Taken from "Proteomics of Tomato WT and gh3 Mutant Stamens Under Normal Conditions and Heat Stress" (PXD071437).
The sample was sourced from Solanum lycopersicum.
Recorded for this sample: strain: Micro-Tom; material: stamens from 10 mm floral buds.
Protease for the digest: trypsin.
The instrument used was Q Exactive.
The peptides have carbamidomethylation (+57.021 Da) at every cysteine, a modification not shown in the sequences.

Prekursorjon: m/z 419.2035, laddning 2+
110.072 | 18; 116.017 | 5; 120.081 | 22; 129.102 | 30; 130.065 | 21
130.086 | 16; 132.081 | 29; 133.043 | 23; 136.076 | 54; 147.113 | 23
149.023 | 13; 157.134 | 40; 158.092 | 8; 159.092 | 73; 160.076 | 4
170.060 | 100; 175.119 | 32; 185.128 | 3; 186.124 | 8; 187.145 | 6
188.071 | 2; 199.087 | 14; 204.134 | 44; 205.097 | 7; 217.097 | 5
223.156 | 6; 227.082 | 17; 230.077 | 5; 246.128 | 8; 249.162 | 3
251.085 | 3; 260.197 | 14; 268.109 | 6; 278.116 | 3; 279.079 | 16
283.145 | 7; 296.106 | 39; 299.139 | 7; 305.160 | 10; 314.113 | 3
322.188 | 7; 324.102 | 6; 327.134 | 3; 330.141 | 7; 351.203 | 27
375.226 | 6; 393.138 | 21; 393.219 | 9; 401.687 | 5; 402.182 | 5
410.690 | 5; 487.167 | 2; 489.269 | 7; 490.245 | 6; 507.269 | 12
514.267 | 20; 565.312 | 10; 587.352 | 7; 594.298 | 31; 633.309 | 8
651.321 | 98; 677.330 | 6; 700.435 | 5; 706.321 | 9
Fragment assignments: y1 +R = 175.119, y2 +F = 322.188, y4 +NA = 507.269, y5 +S = 594.298, y6 +G = 651.321, y1-NH3 = 158.092, y2-NH3 = 305.160, y4-NH3 = 490.245, y6-H2O = 633.309, p-NH3++ = 410.690, GSNA internal = 330.141, imm F = 120.081, imm W = 159.092
Top hit: WGSNAFR
Confidence: high, 99%
PTMs: none; Formula: C38H52N12O10; Calculated mass: 836.3929 Da; Precursor mass error: -0.6 ppm; Explained intensity: 30%; Backbone bonds with an ion: 5 of 6; Stretches of unproven order: N4-A5